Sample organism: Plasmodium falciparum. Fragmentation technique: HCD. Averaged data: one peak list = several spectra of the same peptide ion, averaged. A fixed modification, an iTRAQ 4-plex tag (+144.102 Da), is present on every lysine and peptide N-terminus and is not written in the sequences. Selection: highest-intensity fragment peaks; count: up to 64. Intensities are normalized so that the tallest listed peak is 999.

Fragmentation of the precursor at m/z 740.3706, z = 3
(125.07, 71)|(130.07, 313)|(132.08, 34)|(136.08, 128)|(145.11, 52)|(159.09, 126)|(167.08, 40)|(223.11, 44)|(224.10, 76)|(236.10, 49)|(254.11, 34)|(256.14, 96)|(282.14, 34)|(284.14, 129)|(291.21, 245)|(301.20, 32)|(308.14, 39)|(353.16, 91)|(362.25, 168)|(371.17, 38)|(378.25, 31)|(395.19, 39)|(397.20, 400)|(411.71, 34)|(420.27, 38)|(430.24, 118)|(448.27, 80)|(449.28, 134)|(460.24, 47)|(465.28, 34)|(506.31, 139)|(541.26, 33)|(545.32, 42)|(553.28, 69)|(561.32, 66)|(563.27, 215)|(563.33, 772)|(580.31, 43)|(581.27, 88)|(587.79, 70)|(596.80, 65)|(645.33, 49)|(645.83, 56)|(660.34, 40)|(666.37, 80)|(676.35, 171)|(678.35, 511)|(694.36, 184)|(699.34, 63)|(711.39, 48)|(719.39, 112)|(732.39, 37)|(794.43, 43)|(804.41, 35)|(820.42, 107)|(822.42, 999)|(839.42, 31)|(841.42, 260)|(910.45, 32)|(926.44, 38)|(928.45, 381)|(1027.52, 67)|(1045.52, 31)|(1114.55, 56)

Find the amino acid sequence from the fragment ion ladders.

The neutral mass of the precursor (m/z 740.3706, 3+) is 2218.090 Da.

y series, C-terminal end first, starting from the mass of water plus a proton (19.018):
y1 291.21: +272.19 = K(+144.10)
y2 362.25: +71.04 = A
y3 449.28: +87.03 = S
y4 506.31: +57.03 = G
y5 563.33: +57.02 = G
y6 678.35: +115.02 = D
y7 841.42: +163.07 = Y
y8 928.45: +87.03 = S
y9 1027.52: +99.07 = V
y10 1114.55: +87.03 = S
Last y -> MH+ (whole peptide): 1104.55 = a gap, not read here

b series, N-terminal residue first, counted from a proton (1.007):
b2 397.20: +396.19 = maybe D + H, after taking off the terminal +144.10; order not shown
b ion 694.36: +297.16 = a gap, not read here
b ion 822.42: +128.06 = Q

b 822.42 plus y 1114.55 differs from the neutral mass plus two protons by 283.13 = maybe P + W; order not shown

Together the steps give [396.19][297.16]Q[283.13]SVSYDGGSAK, with each open stretch written as its mass.

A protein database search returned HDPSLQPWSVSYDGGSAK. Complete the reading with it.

396.19 Da is [iTRAQ4plex]-HD, whose residues add up to 396.188.
297.16 Da is PSL, whose residues add up to 297.169.
283.13 Da is PW, whose residues add up to 283.132.
Peptide mass: 2218.090 Da (calculated).

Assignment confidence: 99%
Explained peaks: y1 291.21, y2 362.25, y3 449.28, y4 506.31, y5 563.33, y6 678.35, y7 841.42, y8 928.45, y9 1027.52, y10 1114.55, y12 2+ 699.34, b2 397.20, b5 694.36, b6 822.42, b6 2+ 411.71, b7 2+ 460.24, b8 2+ 553.28, b9 2+ 596.80, y5-H2O 545.32, y6-H2O 660.34, y8-H2O 910.45, b4-H2O 563.27, b4-H2O 2+ 282.14, b5-H2O 676.35, b6-H2O 804.41, b9-H2O 2+ 587.79, a5 666.37, a6 794.43, internal PW-CO 256.14, internal PW 284.14, internal PWS-H2O 353.16, internal PWS 371.17, imm Y 136.08, imm W 159.09, cleaved tag 145.11